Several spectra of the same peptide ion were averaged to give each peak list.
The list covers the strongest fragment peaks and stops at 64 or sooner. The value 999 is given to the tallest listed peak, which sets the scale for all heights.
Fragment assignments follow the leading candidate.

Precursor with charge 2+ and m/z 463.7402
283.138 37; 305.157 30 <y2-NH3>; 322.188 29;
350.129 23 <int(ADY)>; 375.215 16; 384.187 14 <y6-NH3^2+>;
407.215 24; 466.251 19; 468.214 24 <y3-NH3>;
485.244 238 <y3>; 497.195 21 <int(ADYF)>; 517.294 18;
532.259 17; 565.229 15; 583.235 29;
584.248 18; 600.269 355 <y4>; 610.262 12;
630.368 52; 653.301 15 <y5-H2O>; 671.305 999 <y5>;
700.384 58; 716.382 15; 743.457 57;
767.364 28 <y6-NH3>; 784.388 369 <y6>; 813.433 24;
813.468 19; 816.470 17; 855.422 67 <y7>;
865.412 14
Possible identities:
* AAIADYFR 99%
Elemental formula: C43H63N11O12 | Monoisotopic mass: 925.4658 Da | Explained intensity: 82% | Order taken from the database: Y6-R8

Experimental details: The origin of the sample is Zea mays. Fragmentation mode: CID.